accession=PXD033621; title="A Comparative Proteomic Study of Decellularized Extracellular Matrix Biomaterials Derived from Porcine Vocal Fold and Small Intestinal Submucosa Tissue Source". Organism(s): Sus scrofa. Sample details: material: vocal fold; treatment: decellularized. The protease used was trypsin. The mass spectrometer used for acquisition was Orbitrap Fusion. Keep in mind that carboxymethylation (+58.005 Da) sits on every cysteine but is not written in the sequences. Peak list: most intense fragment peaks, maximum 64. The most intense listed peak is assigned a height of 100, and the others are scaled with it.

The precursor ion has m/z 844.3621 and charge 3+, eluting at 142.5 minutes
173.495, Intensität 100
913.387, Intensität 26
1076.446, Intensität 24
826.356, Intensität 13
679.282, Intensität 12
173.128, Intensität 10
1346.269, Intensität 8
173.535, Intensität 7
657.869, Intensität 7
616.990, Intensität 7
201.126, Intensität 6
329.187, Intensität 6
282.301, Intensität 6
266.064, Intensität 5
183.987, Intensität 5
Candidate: SLDDSCSQLTSFLYSFCQQSR (fairly confident)
Explained intensity: 38%
Cleavages seen: 5 of 20
Observed mass: 2530.064 Da
Peak annotations: y5+ at 679.282, y6+ at 826.356, y7+ at 913.387, y8+ at 1076.446, b2+ at 201.126, a2+ at 173.128